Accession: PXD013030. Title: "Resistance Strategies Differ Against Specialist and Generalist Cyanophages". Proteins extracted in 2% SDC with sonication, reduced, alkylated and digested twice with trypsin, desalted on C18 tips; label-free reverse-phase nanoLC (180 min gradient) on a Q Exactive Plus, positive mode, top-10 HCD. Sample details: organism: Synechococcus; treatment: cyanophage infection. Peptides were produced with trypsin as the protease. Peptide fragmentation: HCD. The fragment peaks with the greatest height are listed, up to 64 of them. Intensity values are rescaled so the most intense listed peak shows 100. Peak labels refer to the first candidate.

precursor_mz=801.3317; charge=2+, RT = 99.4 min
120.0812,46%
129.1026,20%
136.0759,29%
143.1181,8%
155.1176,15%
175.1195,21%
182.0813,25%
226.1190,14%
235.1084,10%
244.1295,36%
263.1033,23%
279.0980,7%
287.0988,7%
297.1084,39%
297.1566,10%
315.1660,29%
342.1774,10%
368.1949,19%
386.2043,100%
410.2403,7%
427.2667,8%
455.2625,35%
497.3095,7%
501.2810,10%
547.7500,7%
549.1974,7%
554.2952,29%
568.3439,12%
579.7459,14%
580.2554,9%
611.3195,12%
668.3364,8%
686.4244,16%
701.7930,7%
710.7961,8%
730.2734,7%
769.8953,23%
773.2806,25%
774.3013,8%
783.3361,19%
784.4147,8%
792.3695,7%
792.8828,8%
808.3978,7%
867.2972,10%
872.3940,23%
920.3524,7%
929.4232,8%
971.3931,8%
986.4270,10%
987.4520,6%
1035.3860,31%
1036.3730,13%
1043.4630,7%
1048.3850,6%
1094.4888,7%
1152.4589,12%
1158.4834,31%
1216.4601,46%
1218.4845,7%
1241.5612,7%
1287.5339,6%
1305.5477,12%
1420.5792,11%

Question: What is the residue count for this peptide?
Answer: Residue count: 17.

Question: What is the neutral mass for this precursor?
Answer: 1600.649 Da. Working: subtract the proton mass 1.00728 from the m/z, then multiply by 2.

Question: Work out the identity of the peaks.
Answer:
182.08 y1 +Y
297.11 y2 +D
730.27 y7
1216.46 y13
244.13 b2 +KD
315.17 b3 +A
386.20 b4 +A
554.30 b6 +PA
611.32 b7 +G
668.34 b8 +G
872.39 b10 +GM(ox)
929.42 b11 +G
986.43 b12 +G
1043.46 b13 +G
1158.48 b14 +D
579.75 b14(2+)
1305.55 b15 +F
1420.58 b16 +D
710.80 b16(2+)
279.10 y2-H2O
1152.46 y13-CH4SO
226.12 b2-H2O
297.16 b3-H2O
368.19 b4-H2O
808.40 b10-CH4SO
1094.49 b14-CH4SO
1241.56 b15-CH4SO
1287.53 b15-H2O
701.79 b16-H2O(2+)
235.11 DF-CO internal
263.10 DF internal
287.10 GGGD internal
120.08 Imm-F
136.08 Imm-Y

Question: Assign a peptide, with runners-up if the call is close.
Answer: KDAAPAGGGM(ox)GGGDFDY
Confidence in the match: firm

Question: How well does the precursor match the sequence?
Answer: +1.5 ppm, based on a calculated m/z of 801.3305.

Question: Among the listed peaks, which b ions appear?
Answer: b2, b3, b4, b6, b7, b8, b10, b11, b12, b13, b14, b15 and b16.